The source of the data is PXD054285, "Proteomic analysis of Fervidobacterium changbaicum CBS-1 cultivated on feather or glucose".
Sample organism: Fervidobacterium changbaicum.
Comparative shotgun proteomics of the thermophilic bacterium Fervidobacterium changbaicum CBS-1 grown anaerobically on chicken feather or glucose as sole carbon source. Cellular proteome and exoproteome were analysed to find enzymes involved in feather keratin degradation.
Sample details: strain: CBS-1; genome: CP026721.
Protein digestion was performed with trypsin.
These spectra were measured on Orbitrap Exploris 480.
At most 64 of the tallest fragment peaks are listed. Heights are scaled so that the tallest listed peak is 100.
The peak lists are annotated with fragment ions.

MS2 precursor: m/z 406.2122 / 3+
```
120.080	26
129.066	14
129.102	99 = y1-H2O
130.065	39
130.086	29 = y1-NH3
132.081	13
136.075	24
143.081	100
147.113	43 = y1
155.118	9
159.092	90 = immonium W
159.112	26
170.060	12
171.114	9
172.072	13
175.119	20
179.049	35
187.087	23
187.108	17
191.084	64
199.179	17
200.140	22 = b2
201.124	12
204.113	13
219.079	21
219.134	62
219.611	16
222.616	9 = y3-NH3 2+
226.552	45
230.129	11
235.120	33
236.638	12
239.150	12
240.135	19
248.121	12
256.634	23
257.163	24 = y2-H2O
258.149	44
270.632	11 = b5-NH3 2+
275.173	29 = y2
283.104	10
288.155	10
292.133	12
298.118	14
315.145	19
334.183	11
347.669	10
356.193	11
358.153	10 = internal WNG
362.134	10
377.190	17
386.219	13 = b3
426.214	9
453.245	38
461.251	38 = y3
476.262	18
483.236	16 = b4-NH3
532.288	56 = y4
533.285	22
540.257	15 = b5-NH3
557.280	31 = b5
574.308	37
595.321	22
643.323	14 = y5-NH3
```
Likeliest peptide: KAWNGQAWQK (0.99)
Elemental formula: C56H81N17O14 | Mass error: -0.1 ppm | Share of listed intensity explained: 34% | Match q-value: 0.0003 | Order taken from the database: K1-A2, N4-G5